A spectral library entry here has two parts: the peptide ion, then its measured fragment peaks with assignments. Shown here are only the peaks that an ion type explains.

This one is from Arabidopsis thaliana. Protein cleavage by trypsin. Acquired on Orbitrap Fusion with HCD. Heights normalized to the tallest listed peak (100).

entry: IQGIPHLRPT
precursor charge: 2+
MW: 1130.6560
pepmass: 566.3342
(86.0973,25) = Imm-L/I;
(110.0723,2) = Imm-H;
(186.0899,4) = internal-QG;
(217.1218,2) = y2;
(225.1265,5) = b2-NH3;
(235.1217,3) = internal-PH;
(242.1536,22) = b2;
(282.1502,2) = b3-NH3;
(299.1761,48) = b3;
(312.1904,3) = y5 2+;
(360.7171,16) = y6 2+;
(373.2251,3) = y3;
(384.2668,12) = a4;
(412.2626,3) = b4;
(486.3123,3) = y4;
(500.7955,5) = y9-H2O 2+;
(501.2889,9) = y9-NH3 2+;
(504.3130,4) = internal-PHLR;
(509.8004,4) = y9 2+;
(623.3731,4) = y5;
(703.4012,2) = y6-NH3;
(720.4266,100) = y6;
(890.5355,33) = y8;
(1018.5894,4) = y9
Certainty: very strong, 99%

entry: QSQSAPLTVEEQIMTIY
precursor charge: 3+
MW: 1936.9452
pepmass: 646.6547
(136.0754,53) = Imm-Y;
(182.0810,100) = y1;
(187.1440,26) = internal-LT-CO;
(215.1389,11) = internal-LT;
(216.0974,16) = b2;
(258.1088,18) = internal-EQ;
(294.1824,21) = internal-PLT-H2O;
(295.1658,18) = y2;
(312.1929,14) = internal-PLT;
(327.1316,12) = b3-NH3;
(369.1421,22) = internal-EEQ-H2O;
(387.1523,23) = internal-EEQ;
(484.2175,47) = b5-H2O;
(502.2279,59) = b5;
(540.3084,15) = internal-PLTVE;
(599.2894,12) = b6;
(669.3497,17) = internal-PLTVEE;
(694.3581,12) = b7-H2O;
(712.3680,18) = b7;
(795.4010,26) = b8-H2O;
(813.4135,23) = b8;
(894.4755,16) = b9-H2O;
(912.4807,13) = b9;
(1041.5277,12) = b10
Certainty: very strong, 99%

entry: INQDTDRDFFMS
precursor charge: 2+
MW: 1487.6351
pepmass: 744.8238
(104.0521,56) = Imm-M;
(120.0800,100) = Imm-F;
(200.1385,9) = a2;
(211.1067,17) = b2-NH3;
(228.1334,27) = b2;
(237.0894,40) = y2;
(958.4132,21) = b8;
(1018.4308,13) = y8;
(1077.4893,10) = a9;
(1105.4844,28) = b9;
(1133.4482,13) = y9;
(1224.5547,14) = a10;
(1252.5541,16) = b10
Certainty: very strong, 99%